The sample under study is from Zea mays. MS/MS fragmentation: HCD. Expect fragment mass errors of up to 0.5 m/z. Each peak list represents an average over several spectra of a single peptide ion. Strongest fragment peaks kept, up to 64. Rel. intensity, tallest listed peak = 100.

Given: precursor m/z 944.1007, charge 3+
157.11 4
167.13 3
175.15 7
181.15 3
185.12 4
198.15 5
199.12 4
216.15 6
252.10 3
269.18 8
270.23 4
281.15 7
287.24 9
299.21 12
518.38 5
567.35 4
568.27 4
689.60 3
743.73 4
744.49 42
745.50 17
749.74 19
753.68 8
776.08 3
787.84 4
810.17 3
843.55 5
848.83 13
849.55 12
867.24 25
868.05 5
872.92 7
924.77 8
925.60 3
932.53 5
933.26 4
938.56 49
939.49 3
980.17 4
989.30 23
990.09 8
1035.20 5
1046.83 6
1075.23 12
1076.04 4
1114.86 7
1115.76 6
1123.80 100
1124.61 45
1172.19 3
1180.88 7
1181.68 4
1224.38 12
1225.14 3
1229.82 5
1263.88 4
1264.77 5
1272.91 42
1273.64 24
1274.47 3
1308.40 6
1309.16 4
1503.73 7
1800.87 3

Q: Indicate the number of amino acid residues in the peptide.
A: Length: 27 residues.

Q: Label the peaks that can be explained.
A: 175.15: y1, 518.38: y4, 744.49: y6, 689.60: y12++, 753.68: y14++, 810.17: y15++, 867.24: y16++, 924.77: y17++, 989.30: y18++, 1046.83: y19++, 1075.23: y20++, 1123.80: y21++, 749.74: y21+++, 1180.88: y22++, 1224.38: y23++, 1272.91: y24++, 848.83: y24+++, 1308.40: y25++, 216.15: b2, 287.24: b3, 157.11: y1-H2O, 1273.64: y11-NH3, 980.17: y18-H2O++, 198.15: b2-H2O, 269.18: b3-H2O, 567.35: b6-H2O, 568.27: b6-NH3, 1035.20: b21-H2O++, 938.56: precursor-H2O+++, 745.50: y6 isotope, 1274.47: y11-NH3 isotope

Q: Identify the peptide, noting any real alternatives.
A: QSAPSNPGDEDNLGASAFGRDPETLER - 99%

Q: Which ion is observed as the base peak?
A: The annotation at m/z 1123.80 is y21++, which stands for the last 21 residues (PGDEDNLGASAFGRDPETLER), charge 2+.

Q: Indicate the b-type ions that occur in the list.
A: b2 and b3.

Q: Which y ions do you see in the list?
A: y1, y4, y6, y12, y14, y15, y16, y17, y18, y19, y20, y21, y22, y23, y24 and y25.

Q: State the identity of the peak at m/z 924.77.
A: You are looking at y17++ at m/z 924.77, which corresponds to the last 17 residues (DNLGASAFGRDPETLER), charge 2+.